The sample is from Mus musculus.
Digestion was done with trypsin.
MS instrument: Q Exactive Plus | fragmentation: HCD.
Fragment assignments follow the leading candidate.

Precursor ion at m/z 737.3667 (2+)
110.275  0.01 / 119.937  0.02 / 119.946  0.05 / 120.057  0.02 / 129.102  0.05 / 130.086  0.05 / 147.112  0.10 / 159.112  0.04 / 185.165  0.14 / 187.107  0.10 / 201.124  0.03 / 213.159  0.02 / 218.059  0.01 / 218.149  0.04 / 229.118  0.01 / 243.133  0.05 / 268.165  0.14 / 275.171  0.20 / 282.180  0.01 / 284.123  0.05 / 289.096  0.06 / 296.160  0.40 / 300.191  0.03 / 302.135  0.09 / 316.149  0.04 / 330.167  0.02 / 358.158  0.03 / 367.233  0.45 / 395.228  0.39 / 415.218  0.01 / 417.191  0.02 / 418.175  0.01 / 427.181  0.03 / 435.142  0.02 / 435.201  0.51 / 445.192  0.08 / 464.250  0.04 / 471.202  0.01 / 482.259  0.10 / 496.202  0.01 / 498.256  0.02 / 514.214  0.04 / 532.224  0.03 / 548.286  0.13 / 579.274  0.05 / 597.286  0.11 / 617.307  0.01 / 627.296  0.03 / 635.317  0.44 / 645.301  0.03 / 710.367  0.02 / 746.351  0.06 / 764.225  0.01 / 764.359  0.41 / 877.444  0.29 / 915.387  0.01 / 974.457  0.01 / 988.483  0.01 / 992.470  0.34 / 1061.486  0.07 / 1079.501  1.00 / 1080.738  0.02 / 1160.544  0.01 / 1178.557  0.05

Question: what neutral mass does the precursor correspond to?
It comes to 1472.719 Da, via (m/z − 1.00728) × 2.

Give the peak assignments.
ion	m/z
y1 +K	147.112
y2 +A	218.149
y3 +G	275.171
y4 +C(+57.02)	435.201
y5 +I	548.286
y6 +S	635.317
y7 +E	764.359
y8 +L	877.444
y9 +D	992.470
y10 +S	1079.501
b3 +(-17.03)-QAL	296.160
b4 +V	395.228
b5 +S	482.259
b6 +D	597.286
b7 +L	710.367
y1-H2O	129.102
y1-NH3	130.086
y2-NH3	201.124
y4-H2O	417.191
y4-NH3	418.175
y6-H2O	617.307
y7-H2O	746.351
y9-H2O	974.457
y10-H2O	1061.486
b5-H2O	464.250
b6-H2O	579.274
a3	268.165
a4	367.233
int VS-CO	159.112
int LV-CO	185.165
int VS	187.107
int LV	213.159
int C(+57.02)G	218.059
int DL	229.118
int LE	243.133
int LVS-H2O	282.180
int VSD-H2O	284.123
int C(+57.02)GA	289.096
int LVS	300.191
int VSD	302.135
int SDL	316.149
int LES	330.167
int DLE	358.158
int LVSD	415.218
int SDLE	445.192

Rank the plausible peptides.
(-17.03)-QALVSDLESIC(+57.02)GAK - firm, 99%

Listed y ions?
y1, y2, y3, y4, y5, y6, y7, y8, y9 and y10.

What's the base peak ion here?
The ion at m/z 1079.501 is y10, corresponding to the last 10 residues (SDLESICGAK), charge 1+.

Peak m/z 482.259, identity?
Ion: b5. m/z: 482.259. Corresponds to the first 5 residues (QALVS), charge 1+.